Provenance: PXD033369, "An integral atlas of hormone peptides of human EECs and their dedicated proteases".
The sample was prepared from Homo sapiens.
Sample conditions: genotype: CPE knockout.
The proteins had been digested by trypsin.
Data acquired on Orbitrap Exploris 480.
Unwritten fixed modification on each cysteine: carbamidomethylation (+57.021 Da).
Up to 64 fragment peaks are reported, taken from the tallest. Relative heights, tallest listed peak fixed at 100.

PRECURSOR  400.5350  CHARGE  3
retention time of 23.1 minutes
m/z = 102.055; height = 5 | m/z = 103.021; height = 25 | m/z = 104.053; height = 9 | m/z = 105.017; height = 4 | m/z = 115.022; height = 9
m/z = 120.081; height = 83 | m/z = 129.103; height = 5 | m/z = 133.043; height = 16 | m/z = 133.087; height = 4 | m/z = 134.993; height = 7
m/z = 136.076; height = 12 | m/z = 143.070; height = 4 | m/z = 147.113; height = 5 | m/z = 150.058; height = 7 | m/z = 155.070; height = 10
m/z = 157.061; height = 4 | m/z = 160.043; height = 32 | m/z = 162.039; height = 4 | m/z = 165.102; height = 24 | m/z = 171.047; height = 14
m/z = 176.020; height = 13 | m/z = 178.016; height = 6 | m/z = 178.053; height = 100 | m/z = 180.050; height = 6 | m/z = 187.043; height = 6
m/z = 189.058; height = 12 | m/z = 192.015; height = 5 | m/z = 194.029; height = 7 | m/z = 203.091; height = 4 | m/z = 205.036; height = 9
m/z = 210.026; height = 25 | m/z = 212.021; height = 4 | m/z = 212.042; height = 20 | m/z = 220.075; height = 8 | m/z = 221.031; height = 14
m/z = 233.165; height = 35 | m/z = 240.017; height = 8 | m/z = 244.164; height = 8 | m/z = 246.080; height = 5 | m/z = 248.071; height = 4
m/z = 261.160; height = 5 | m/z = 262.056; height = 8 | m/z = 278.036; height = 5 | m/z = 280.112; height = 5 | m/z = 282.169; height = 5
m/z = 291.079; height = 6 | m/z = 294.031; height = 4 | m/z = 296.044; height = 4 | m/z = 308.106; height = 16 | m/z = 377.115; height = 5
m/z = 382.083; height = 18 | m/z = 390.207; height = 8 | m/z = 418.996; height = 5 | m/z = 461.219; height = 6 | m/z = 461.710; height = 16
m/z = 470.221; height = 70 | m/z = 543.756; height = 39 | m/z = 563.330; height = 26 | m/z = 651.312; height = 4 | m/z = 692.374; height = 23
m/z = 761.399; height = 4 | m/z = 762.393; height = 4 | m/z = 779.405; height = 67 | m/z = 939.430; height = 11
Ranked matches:
1) LFCSEYRPK 99%
Modifications: only the fixed ones; Elemental formula: C54H82N14O15S; Precursor error: +2.2 ppm; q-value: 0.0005; Neutral mass: 1198.583 Da; Peptide ends: one end was not made by the enzyme; Order not shown by the fragments: Y6-R7
Assignments:
147.113  y1 +K
244.164  y2 +P
563.330  y4 +YR
282.169  y4++
692.374  y5 +E
779.405  y6 +S
390.207  y6++
939.430  y7 +C
470.221  y7++
543.756  y8++ +F
261.160  b2 +LF
129.103  y1-H2O
761.399  y6-H2O
461.219  y7-H2O++
461.710  y7-NH3++
233.165  a2
220.075  internal CS-CO
248.071  internal CS
280.112  internal FC-CO
308.106  internal FC
377.115  internal CSE
102.055  imm E
120.081  imm F
133.043  imm C(cam)
136.076  imm Y